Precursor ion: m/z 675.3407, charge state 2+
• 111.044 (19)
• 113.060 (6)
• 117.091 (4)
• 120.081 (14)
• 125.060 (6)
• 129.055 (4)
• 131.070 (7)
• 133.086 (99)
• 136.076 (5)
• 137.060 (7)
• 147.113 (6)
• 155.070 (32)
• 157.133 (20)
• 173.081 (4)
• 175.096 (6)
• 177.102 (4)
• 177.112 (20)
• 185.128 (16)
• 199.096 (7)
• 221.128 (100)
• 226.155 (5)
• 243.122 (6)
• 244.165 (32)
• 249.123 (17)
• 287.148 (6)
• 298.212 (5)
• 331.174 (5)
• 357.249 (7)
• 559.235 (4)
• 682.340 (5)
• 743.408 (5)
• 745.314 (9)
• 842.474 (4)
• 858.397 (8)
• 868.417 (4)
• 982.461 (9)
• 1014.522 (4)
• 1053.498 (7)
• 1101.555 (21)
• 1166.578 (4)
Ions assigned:
147.113,y1 +K
244.165,y2 +P
357.249,y3 +I
743.408,y6 +EAW
842.474,y7 +V
1014.522,y9 +GD
1101.555,y10 +S
249.123,b2 +TF
226.155,y2-H2O
221.128,a2
120.081,F immonium
Ranked matches:
* TFSGDVEAWIPK (99%)
Modifications: none
Matched intensity: 39%
Cleavages seen: 7 of 11
Measured neutral mass: 1348.667 Da

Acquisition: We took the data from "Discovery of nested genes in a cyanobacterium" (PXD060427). The origin of the sample is Synechocystis sp. PCC 6803. The sample: strain: PCC 6803 wild type; material: cells; genotype: wild type carrying rhamnose-inducible FLAG-tagged protein plasmid; medium: CD medium, high-density cultivation; time: 24 h after rhamnose induction; extract: anti-FLAG co-immunoprecipitation eluate. Cleaved with trypsin. Spectra from Q Exactive HF. These are deconvoluted peaks, so an ion of higher charge, the precursor included, can appear at its 1+ m/z.